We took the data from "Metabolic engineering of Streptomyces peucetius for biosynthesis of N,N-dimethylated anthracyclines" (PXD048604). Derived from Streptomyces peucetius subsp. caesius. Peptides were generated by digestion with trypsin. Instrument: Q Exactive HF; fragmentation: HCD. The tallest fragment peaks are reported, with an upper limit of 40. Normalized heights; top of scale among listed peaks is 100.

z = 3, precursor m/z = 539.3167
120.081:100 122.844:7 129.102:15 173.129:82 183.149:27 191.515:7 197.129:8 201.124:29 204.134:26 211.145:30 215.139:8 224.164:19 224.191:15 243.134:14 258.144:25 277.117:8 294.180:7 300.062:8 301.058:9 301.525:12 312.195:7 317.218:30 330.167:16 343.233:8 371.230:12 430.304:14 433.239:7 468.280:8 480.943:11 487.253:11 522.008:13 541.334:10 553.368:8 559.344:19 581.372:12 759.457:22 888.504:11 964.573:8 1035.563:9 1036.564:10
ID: TVGLPLFESLEILGK (0.99)
Elemental formula: C76H126N16O22; Monoisotopic mass: 1614.9233 Da; Mass error: +3.1 ppm; Bonds covered: 11 of 14; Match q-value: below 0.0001; From protein: Glutamate--tRNA ligase (gltX, A0ABY6IC94); Position in protein: 462-476; Species: Streptomyces peucetius; Residues the ladder does not order: T1-V2, S9-L10, G14-K15
Annotation:
120.081 100 immonium F
122.844 7 unassigned
129.102 15 y1-H2O
173.129 82 a2
183.149 27 LP-CO internal
191.515 7 unassigned
197.129 8 unassigned
201.124 29 b2
204.134 26 y2
211.145 30 LP internal
215.139 8 LE-CO internal
224.164 19 unassigned
224.191 15 unassigned
243.134 14 LE internal
258.144 25 b3
277.117 8 FE internal
294.180 7 unassigned
300.062 8 unassigned
301.058 9 unassigned
301.525 12 unassigned
312.195 7 unassigned
317.218 30 y3
330.167 16 ESL internal
343.233 8 a4
371.230 12 b4
430.304 14 y4
433.239 7 unassigned
468.280 8 b5
480.943 11 unassigned
487.253 11 PLFE internal
522.008 13 unassigned
541.334 10 y5-H2O
553.368 8 a6
559.344 19 y5
581.372 12 b6
759.457 22 y7
888.504 11 y8
964.573 8 unassigned
1035.563 9 y9
1036.564 10 y9 13C